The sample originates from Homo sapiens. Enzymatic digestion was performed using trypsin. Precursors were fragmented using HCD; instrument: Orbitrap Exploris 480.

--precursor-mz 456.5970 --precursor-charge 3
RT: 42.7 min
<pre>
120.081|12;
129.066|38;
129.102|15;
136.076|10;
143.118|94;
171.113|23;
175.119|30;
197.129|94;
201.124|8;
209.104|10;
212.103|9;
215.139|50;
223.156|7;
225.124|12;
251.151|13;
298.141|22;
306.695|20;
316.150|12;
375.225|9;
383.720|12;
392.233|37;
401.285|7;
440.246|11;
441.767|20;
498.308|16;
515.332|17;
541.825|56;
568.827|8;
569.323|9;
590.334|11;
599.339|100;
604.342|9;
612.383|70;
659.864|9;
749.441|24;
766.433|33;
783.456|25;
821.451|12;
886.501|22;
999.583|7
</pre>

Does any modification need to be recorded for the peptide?
No modification to report.

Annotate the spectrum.
175.119: y1+ +R
783.456: y7+
392.233: y7++
441.767: y8++ +V
498.308: y9++ +L
541.825: y10++ +S
599.339: y11++ +D
171.113: b2+ +AV
766.433: y7-NH3+
383.720: y7-NH3++
590.334: y11-H2O++
143.118: a2+
197.129: int VP
201.124: int SL
298.141: int DSL-H2O
316.150: int DSL

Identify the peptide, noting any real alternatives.
AVDSLVPIGRGQR
ID confidence: confident, 99%
Likely also present: EIEIQAHLHHPNILR [z=4] - y3+ 401.285, y4+ 515.332, y5+ 612.383, y6+ 749.441, y7+ 886.501, y8+ 999.583